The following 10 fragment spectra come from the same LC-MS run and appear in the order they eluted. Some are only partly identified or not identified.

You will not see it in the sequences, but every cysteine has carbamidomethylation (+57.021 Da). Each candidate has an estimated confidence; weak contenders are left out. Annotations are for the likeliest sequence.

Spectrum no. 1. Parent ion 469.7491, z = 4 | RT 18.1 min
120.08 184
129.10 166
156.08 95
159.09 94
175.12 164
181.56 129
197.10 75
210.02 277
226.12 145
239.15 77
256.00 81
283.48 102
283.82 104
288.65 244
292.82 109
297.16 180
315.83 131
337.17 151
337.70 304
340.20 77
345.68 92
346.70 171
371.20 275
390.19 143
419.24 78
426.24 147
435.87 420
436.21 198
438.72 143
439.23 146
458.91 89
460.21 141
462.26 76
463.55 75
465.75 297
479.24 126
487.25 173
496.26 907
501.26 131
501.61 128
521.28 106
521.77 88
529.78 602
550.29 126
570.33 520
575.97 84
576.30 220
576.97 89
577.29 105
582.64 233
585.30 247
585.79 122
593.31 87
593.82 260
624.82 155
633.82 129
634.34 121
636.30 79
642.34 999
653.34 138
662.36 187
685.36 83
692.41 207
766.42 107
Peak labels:
ion	m/z
b2-NH3	197.10
int PQ	226.12
b6-NH3++	288.65
b6++	297.16
b7-NH3++	337.17
y6++	340.20
b7++	345.68
y4	426.24
b4	439.23
y9++	465.75
b5-NH3	479.24
b5	496.26
b11-H2O++	521.77
y10++	529.78
y11-NH3++	585.30
b6	593.31
y11++	593.82
y12-NH3++	633.82
y12++	642.34
y6-NH3	662.36
Proposed peptide: GRPQGPPQQGGHPRPPRG
Confidence in the match: 90%
Also possible: none
Molecular formula: C79H126N32O22
Bonds covered: 8 of 17
From protein: Salivary acidic proline-rich phosphoprotein 1/2 (PRH1, P02810)
Residues: 106-123
Measured neutral mass: 1874.967 Da
Stretches of unproven order: G1-Q4, G10-H12, P13-R14, P15-G18

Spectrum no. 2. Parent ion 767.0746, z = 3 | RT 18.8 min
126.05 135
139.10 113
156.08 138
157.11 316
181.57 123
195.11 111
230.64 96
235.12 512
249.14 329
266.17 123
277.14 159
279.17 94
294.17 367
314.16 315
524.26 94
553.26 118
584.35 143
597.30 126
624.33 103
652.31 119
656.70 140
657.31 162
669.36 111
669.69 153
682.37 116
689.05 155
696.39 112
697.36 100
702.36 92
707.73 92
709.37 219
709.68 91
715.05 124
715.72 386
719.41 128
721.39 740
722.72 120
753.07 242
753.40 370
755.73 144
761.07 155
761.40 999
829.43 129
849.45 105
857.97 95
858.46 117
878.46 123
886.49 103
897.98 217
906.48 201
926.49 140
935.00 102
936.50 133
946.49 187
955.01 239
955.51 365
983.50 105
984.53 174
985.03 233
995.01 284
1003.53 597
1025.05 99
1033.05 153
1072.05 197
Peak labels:
ion	m/z
y1	156.08
a2	266.17
b2-NH3	277.14
b2	294.17
y17+++	669.36
y17+++ 13C	669.69
b6	682.37
y6	719.41
parent-H2O+++	761.07
parent-NH3+++	761.40
y14-NH3++	849.45
y15-NH3++	897.98
y15++	906.48
b8	926.49
y16-NH3++	946.49
y16++	955.01
y16++ 13C	955.51
y17-NH3++	995.01
y17++	1003.53
y18++	1072.05
Proposed peptide: RHPPPPPFQNQQRPPRRGH
Confidence in the match: 90%
Also possible: none
Molecular formula: C101H155N39O24
Bonds covered: 8 of 18
From protein: Proline-rich protein 4 (PRR4, Q16378)
Residues: 81-99
Measured neutral mass: 2298.202 Da
Stretches of unproven order: P7-F8, Q9-R13, P14-G18

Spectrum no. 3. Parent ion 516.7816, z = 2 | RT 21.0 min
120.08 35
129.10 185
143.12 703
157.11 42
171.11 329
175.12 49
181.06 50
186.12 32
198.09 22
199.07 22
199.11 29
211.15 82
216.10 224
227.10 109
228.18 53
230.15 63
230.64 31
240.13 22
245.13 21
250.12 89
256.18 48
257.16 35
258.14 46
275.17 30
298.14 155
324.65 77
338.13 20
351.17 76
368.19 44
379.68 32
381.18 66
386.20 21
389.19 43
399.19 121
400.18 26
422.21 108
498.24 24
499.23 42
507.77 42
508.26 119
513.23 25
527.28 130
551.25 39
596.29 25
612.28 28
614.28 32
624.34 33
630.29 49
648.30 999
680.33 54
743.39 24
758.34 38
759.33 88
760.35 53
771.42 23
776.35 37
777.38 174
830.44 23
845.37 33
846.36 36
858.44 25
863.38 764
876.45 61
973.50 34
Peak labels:
ion	m/z
imm F	120.08
y1-H2O	157.11
y1	175.12
a2	228.18
y2-NH3	245.13
b2	256.18
y7++	389.19
parent-H2O++	507.77
parent-NH3++	508.26
b6	624.34
y6	680.33
y7-NH3	760.35
b7	771.42
y7	777.38
a8	830.44
b8	858.44
y8	876.45
Proposed peptide: RVPPSSFSR
Confidence in the match: 90%
Also possible: none
Molecular formula: C45H73N15O13
Bonds covered: 6 of 8
From protein: Opiorphin prepropeptide (OPRPN, Q99935)
Residues: 69-77
Measured neutral mass: 1031.549 Da
Stretches of unproven order: P4-S6

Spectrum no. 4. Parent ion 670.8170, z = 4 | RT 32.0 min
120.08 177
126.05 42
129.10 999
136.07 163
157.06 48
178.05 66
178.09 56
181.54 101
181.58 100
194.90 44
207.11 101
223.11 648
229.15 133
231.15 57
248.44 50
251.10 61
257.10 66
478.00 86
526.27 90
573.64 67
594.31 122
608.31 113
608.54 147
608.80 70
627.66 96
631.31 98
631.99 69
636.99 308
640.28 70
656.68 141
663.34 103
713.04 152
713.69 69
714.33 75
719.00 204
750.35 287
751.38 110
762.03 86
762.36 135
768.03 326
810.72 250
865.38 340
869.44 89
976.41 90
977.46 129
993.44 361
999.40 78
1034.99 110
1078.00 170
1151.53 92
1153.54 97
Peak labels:
ion	m/z
imm F	120.08
imm Y	136.07
a2	223.11
b2	251.10
b4	526.27
y19+++	719.00
y6	750.35
y20+++	768.03
y21+++	810.72
y7	865.38
y8-NH3	976.41
y17++	977.46
y8	993.44
y19++	1078.00
y20++	1151.53
Proposed peptide: SYKFSNSGSRITCAKQDSCRSQL
Confidence in the match: 90%
Also possible: none
Molecular formula: C109H178N36O39S2
Bonds covered: 7 of 22
From protein: Phospholipase A2, membrane associated (PLA2G2A, P14555)
Residues: 85-107
Measured neutral mass: 2679.239 Da
Stretches of unproven order: S1-Y2, S5-N6, S7-K15, S18-L23

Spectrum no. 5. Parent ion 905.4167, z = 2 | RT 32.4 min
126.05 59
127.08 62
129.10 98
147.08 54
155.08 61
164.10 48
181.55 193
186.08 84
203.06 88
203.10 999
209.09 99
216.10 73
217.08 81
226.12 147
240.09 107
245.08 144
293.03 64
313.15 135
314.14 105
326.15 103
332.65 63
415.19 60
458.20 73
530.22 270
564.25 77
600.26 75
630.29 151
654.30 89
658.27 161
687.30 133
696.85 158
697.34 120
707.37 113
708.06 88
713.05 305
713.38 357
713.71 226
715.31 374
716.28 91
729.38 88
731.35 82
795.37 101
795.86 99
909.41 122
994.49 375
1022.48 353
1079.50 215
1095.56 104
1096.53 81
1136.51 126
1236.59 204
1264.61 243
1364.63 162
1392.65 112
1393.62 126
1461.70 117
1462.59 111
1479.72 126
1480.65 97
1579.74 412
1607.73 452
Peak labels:
ion	m/z
int GP	155.08
y2	203.10
int QS	216.10
a2	217.08
int QP	226.12
b2	245.08
y3-H2O	313.15
b4	530.22
b5	658.27
a6	687.30
b6	715.31
b15-H2O++	795.37
b15-NH3++	795.86
b8	909.41
a9	994.49
b9	1022.48
b10	1079.50
y11	1095.56
b11	1136.51
a12	1236.59
b12	1264.61
b13	1392.65
b14-H2O	1461.70
a15	1579.74
b15	1607.73
Proposed peptide: DEERQGPPLGGQQSQPS
Confidence in the match: 99%
Also possible: none
Molecular formula: C73H116N24O30
Bonds covered: 11 of 16
From protein: Salivary acidic proline-rich phosphoprotein 1/2 (PRH1, P02810)
Residues: 43-59
Measured neutral mass: 1808.819 Da
Stretches of unproven order: D1-E2, E3-R4, S14-Q15, P16-S17

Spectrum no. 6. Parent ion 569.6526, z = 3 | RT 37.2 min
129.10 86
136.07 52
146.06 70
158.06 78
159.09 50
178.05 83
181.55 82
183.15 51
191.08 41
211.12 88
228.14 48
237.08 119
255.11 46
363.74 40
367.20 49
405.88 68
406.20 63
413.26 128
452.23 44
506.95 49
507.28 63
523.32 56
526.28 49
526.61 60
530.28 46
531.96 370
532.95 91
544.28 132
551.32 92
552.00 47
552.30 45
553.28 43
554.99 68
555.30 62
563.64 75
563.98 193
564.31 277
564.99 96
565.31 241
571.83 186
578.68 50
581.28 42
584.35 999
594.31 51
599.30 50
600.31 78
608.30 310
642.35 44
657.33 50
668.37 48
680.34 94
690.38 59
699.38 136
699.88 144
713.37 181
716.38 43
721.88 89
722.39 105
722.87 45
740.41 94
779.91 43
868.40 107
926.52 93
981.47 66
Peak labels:
ion	m/z
imm Y	136.07
b2-NH3	211.12
b2	228.14
b6++	363.74
parent-NH3+++	563.98
parent-NH3+++ 13C	564.31
y5	565.31
b10++	571.83
y6	680.34
y13++	740.41
b14-NH3++	779.91
y8	868.40
y9	981.47
Proposed peptide: ARTLKRLGMDGYRGI
Confidence in the match: 90%
Also possible: none
Molecular formula: C73H127N25O20S
Bonds covered: 5 of 14
From protein: Lysozyme C (LYZ, P61626)
Residues: 27-41
Measured neutral mass: 1705.936 Da
Stretches of unproven order: A1-R2, T3-R6, G8-M9, G11-I15

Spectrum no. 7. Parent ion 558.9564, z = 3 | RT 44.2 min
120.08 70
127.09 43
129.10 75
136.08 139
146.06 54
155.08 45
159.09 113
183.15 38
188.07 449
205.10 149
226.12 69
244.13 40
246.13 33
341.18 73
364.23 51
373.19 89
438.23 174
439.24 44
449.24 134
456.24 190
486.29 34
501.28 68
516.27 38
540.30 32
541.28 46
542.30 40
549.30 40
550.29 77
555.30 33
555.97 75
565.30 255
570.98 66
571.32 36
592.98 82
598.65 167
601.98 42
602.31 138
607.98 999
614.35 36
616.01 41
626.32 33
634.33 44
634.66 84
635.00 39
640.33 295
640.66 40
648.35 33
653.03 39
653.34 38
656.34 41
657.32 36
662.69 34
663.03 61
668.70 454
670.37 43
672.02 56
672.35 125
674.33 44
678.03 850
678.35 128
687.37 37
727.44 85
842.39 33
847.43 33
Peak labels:
ion	m/z
a2	127.09
b2	155.08
y3-H2O	226.12
y3	244.13
y4	341.18
y5	438.23
b8	674.33
Proposed peptide: GPPPPGGNPQQPLPPPAG
Confidence in the match: 90%
Also possible: none
Molecular formula: C76H115N21O22
Bonds covered: 5 of 17
From protein: Basic salivary proline-rich protein 3 (PRB3, Q04118)
Residues: 310-327
Measured neutral mass: 1673.847 Da
Stretches of unproven order: G1-P2, P3-N8, P9-L13, P16-G18

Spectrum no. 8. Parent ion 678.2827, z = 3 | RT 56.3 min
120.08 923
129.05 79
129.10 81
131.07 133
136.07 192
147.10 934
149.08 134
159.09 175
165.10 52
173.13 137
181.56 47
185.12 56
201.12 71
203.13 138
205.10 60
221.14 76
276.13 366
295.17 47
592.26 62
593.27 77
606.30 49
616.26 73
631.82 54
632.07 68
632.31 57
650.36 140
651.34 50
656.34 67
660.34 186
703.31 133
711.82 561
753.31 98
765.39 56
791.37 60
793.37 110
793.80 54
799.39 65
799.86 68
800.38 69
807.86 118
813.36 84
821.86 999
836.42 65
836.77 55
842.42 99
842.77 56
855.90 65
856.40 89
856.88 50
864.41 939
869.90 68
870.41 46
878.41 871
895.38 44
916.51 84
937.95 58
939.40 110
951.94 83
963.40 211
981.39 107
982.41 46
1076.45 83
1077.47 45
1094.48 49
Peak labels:
ion	m/z
y5	593.27
b5	616.26
y6	753.31
y7	939.40
b8	981.39
b9	1094.48
Proposed peptide: MM[+15.9949]HTVYDSIWCNMKSN
Confidence in the match: 50%
Also possible: M[+15.9949]MHTVYDSIWCNMKSN, 40%
The site of the modification is ambiguous.
From protein: Mammaglobin-B (SCGB2A1, O75556)
Residues: 80-95
Measured neutral mass: 2031.826 Da

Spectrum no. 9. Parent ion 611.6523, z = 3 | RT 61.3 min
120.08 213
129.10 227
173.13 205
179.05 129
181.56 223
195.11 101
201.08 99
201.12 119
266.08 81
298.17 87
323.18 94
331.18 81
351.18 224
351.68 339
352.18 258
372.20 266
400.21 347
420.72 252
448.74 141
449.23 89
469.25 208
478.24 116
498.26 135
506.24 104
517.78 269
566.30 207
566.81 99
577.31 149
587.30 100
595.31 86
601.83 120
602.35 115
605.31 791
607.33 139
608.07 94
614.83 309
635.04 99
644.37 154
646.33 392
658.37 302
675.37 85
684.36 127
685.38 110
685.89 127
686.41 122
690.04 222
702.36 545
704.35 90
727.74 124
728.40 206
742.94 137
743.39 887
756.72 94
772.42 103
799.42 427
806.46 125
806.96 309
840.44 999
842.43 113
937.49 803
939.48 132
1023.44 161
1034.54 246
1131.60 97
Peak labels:
ion	m/z
imm F	120.08
int PP	195.11
y7++	372.20
y8++	420.72
y9++	469.25
b5	506.24
y10++	517.78
y11++	566.30
b6-H2O	587.30
b6	605.31
y12++	614.83
y6	646.33
b7-H2O	684.36
b7	702.36
y7	743.39
b8	799.42
y8	840.44
y9	937.49
y10	1034.54
y11	1131.60
Proposed peptide: FGPGFVPPPPPPPYGPGR
Confidence in the match: 90%
Also possible: none
Molecular formula: C91H125N21O20
Bonds covered: 8 of 17
From protein: Submaxillary gland androgen-regulated protein 3B (SMR3B, P02814)
Residues: 41-58
Measured neutral mass: 1831.935 Da
Stretches of unproven order: F1-F5, P13-R18

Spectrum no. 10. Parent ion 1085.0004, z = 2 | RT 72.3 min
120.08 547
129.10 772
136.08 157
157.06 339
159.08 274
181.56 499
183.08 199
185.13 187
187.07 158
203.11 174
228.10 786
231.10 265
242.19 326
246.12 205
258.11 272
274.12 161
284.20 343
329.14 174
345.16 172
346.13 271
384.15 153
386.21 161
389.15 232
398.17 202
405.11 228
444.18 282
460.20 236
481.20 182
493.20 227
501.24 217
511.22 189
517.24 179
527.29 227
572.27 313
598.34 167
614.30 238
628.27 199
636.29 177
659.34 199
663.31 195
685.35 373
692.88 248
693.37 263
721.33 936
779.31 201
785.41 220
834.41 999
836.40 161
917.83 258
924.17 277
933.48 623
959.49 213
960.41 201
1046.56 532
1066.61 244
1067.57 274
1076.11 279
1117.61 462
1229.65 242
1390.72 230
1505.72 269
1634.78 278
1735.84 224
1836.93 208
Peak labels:
ion	m/z
b2-H2O	157.06
b3-H2O	228.10
int GEA	258.11
int ALV	284.20
int CIA	345.16
int TED	346.13
int KGEA	386.21
y4-H2O	389.15
int EDC	405.11
y7	721.33
b8	779.31
y8	834.41
y9	933.48
y10	1046.56
y11	1117.61
y13	1390.72
y14	1505.72
y15	1634.78
y16	1735.84
Proposed peptide: SSASTTEDCIALVLKGEADAM
Confidence in the match: 90%
Also possible: none
Molecular formula: C88H149N23O36S2
Bonds covered: 9 of 20
From protein: Lactotransferrin (LTF, P02788)
Residues: 391-411
Measured neutral mass: 2167.986 Da
Stretches of unproven order: S1-T5, C9-I10, K15-M21

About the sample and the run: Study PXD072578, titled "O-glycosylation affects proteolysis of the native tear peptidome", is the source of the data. Taxon: Homo sapiens. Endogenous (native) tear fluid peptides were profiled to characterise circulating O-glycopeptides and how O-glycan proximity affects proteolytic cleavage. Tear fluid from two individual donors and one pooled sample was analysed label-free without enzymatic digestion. Tear proteins reduced (DTT) and alkylated (IAA), passed through 10 kDa filter; filtrate peptides desalted on Strata-X SPE; nanoLC on Ultimate3000 with Orbitrap Eclipse, HCD-product-dependent ETD/EThcD; Byonic search. Recorded for this sample: material: tear fluid; extract: endogenous peptides (10 kDa filtrate). Digestion protocol: none (no protease). These are HCD spectra acquired on Orbitrap Eclipse.